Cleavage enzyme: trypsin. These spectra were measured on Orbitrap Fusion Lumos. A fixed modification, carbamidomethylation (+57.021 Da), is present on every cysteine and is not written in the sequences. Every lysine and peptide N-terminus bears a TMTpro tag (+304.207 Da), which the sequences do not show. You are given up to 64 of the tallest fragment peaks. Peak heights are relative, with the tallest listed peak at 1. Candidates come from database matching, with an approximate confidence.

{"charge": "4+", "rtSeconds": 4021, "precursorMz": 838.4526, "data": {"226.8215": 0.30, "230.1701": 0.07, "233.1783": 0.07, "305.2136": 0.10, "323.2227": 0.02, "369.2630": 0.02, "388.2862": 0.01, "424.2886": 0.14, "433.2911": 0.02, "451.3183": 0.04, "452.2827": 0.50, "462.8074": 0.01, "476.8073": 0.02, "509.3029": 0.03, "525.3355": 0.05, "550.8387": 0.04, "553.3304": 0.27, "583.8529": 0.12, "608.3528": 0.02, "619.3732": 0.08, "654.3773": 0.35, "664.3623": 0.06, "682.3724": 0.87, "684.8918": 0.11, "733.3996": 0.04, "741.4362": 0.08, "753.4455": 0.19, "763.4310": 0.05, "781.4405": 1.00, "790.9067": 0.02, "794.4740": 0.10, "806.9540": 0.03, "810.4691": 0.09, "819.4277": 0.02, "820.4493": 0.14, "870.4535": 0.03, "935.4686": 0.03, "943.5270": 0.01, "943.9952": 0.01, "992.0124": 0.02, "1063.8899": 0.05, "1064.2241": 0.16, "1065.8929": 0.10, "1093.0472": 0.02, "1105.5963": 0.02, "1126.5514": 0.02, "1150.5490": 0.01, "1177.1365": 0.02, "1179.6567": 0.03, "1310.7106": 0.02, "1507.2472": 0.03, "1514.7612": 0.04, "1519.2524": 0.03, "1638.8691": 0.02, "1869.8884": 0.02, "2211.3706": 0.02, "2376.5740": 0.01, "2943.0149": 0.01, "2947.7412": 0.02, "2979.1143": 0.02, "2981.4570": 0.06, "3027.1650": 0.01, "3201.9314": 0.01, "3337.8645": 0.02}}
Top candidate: KQSVDAMLMTGDSYDCGKK (prob. 0.90)
Modified residues: only the fixed ones | Theoretical neutral mass: 3349.7826 Da | Precursor mass error: -0.4 ppm | Explained intensity: 17% | Bond coverage: 15 of 18 | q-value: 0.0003 | Neutral mass: 3349.781 Da
Matched peaks: {"424.29": "b2-H2O++", "583.85": "b5++", "684.89": "b7++", "305.21": "intact tag", "741.44": "b8++", "619.37": "b6++", "733.40": "y7++", "451.32": "y1", "550.84": "y4++", "806.95": "b9++", "935.47": "y11++", "819.43": "y9++", "790.91": "y8++", "1093.05": "y14++", "476.81": "b3++", "992.01": "y12++", "608.35": "y5++", "433.29": "b2++", "369.26": "b1++", "1150.55": "y15++"}